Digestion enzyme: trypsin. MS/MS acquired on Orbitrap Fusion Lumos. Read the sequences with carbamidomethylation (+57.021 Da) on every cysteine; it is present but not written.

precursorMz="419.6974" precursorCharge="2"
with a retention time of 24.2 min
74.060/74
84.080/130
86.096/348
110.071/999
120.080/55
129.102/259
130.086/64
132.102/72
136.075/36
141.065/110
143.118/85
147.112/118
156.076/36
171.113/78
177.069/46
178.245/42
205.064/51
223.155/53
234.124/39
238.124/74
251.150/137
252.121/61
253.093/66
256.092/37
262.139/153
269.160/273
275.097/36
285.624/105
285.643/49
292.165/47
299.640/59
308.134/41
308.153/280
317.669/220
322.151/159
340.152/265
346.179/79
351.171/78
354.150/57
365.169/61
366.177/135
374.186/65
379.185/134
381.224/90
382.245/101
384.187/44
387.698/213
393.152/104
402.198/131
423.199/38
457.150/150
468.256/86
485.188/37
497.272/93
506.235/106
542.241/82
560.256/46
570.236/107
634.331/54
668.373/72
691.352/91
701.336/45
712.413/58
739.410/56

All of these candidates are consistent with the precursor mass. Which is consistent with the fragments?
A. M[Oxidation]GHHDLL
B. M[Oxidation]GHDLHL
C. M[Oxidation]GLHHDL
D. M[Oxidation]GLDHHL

M[Oxidation]GHDLHL, labeled B. Count of matched b and y ions: 8 for A, 13 for B, 8 for C and 10 for D.

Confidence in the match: confident
Peak identities:
86.096 → imm. L/I
110.071 → imm. H
132.102 → y(1)
141.065 → b(2)-CH4SO
177.069 → a(2)
205.064 → b(2)
251.150 → y(2)-H2O
269.160 → y(2)
285.624 → b(5) 2+
317.669 → y(5) 2+
346.179 → y(6) 2+
354.150 → b(6) 2+
366.177 → internal HDL
382.245 → y(3)
387.698 → prec-CH4SO 2+
393.152 → b(4)-CH4SO
423.199 → internal GHDL
457.150 → b(4)
497.272 → y(4)
506.235 → b(5)-CH4SO
542.241 → a(5)
570.236 → b(5)
634.331 → y(5)
691.352 → y(6)